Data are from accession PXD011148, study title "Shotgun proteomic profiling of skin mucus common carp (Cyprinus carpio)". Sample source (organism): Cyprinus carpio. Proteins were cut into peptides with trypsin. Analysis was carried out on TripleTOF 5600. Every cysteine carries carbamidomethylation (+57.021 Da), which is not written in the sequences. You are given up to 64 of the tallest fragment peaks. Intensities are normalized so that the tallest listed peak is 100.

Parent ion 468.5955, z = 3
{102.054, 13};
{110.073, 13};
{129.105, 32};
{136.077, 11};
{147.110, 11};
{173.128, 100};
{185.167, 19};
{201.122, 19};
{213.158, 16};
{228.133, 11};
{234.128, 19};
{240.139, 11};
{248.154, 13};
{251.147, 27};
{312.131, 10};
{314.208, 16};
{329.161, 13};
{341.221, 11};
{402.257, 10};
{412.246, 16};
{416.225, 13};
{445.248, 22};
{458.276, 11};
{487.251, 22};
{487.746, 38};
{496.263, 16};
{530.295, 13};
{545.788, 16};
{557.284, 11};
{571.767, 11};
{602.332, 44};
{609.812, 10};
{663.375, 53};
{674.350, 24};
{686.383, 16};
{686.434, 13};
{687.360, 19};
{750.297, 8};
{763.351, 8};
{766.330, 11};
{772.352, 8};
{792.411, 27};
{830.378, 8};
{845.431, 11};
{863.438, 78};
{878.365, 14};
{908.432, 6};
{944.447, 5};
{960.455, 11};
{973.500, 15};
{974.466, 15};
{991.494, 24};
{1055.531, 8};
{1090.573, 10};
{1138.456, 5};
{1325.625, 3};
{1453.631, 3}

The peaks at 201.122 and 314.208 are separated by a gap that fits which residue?
Gap of 113.086 observed, consistent with residue mass 113.084 for leucine or isoleucine (L/I).

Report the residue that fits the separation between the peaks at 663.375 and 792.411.
The gap amounts to 129.036; the matching residue is glutamate (E) at residue mass 129.043.

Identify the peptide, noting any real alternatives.
1) SLLVQAEGTEKTK (99%)

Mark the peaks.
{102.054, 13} imm E;
{110.073, 13} none;
{129.105, 32} none;
{136.077, 11} none;
{147.110, 11} y1;
{173.128, 100} a2;
{185.167, 19} none;
{201.122, 19} b2;
{213.158, 16} internal LV;
{228.133, 11} internal VQ;
{234.128, 19} none;
{240.139, 11} none;
{248.154, 13} none;
{251.147, 27} none;
{312.131, 10} none;
{314.208, 16} b3;
{329.161, 13} none;
{341.221, 11} internal LVQ;
{402.257, 10} none;
{412.246, 16} none;
{416.225, 13} none;
{445.248, 22} none;
{458.276, 11} none;
{487.251, 22} y9-H2O^2;
{487.746, 38} y9-NH3^2;
{496.263, 16} y9^2;
{530.295, 13} none;
{545.788, 16} y10^2;
{557.284, 11} none;
{571.767, 11} none;
{602.332, 44} y11^2;
{609.812, 10} none;
{663.375, 53} y6;
{674.350, 24} none;
{686.383, 16} none;
{686.434, 13} none;
{687.360, 19} none;
{750.297, 8} none;
{763.351, 8} none;
{766.330, 11} none;
{772.352, 8} none;
{792.411, 27} y7;
{830.378, 8} none;
{845.431, 11} y8-H2O;
{863.438, 78} y8;
{878.365, 14} none;
{908.432, 6} none;
{944.447, 5} none;
{960.455, 11} none;
{973.500, 15} y9-H2O;
{974.466, 15} y9-NH3;
{991.494, 24} y9;
{1055.531, 8} none;
{1090.573, 10} y10;
{1138.456, 5} none;
{1325.625, 3} none;
{1453.631, 3} none